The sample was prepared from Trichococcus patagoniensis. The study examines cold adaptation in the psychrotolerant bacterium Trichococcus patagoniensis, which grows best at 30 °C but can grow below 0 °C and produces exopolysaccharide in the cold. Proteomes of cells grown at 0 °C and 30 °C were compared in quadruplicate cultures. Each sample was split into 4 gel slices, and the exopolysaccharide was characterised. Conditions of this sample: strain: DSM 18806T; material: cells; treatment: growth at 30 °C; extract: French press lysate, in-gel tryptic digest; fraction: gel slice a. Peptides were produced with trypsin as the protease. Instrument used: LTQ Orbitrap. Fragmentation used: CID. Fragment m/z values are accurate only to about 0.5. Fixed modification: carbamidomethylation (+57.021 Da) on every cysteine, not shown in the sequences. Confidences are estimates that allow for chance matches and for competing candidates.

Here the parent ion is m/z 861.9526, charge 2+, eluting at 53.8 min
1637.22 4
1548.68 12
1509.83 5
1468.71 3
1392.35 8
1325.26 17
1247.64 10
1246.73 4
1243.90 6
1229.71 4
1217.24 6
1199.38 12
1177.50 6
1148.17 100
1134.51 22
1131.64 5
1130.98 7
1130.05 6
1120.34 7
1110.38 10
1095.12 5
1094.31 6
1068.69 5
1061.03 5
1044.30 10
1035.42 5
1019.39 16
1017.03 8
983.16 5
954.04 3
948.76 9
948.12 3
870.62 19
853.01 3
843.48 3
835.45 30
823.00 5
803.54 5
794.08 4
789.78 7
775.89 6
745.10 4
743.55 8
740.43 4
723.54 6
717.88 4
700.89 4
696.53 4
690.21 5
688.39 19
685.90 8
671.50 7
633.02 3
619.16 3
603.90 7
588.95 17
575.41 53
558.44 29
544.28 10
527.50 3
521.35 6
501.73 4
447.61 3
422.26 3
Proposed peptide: FNDVIDALM[Oxidation]IPFGVR
Est. probability: 99%
Modified residues: oxidation on M9
Chemical formula: C79H123N19O22S
Matched intensity: 48%
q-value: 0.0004
Protein's organism: Trichococcus patagoniensis
Order not fixed by the main ion series: F1-V4, A7-L8, P11-F12, G13-V14
Annotated peaks: {"575.41": "y5+", "688.39": "y6+ +I", "835.45": "y7+ +M[Oxidation]", "1019.39": "y9+ +AL", "1134.51": "y10+ +D", "1247.64": "y11+ +I", "588.95": "b5+", "1035.42": "b9+", "1148.17": "b10+ +I", "1392.35": "b12+ +PF", "1548.68": "b14+ +GV", "1229.71": "y11-H2O+", "853.01": "precursor-H2O++"}